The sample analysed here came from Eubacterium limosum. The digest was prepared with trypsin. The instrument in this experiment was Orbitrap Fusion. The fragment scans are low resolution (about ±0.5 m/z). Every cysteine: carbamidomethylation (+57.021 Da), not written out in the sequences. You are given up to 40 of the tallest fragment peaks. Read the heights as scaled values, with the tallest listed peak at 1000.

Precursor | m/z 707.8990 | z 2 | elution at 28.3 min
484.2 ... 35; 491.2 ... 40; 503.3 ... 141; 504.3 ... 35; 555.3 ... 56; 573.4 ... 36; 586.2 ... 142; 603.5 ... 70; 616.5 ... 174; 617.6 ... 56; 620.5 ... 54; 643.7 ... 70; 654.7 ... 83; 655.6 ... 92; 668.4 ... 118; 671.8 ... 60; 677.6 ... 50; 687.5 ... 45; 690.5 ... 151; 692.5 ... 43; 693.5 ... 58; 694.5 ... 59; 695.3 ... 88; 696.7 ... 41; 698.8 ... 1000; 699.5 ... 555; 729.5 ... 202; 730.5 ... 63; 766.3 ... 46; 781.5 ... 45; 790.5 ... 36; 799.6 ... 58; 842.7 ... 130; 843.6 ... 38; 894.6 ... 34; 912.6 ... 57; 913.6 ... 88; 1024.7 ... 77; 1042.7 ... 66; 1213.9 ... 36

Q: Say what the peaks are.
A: y4 503.3, y5 +L 616.5, y6 +L 729.5, y7 +L 842.7, y8 +A 913.6, y9 +E 1042.7, y10^2 +K 586.2, b5 573.4, b8 +LLL 912.6, y9-H2O 1024.7, b4-H2O 484.2, b5-H2O 555.3, b6-H2O 668.4, b7-H2O 781.5, b8-H2O 894.6, p-H2O^2 698.8, y4 13C 504.3, y5 13C 617.6, y6 13C 730.5, y7 13C 843.6

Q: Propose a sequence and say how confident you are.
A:
  EDKEALLLSLQR	99%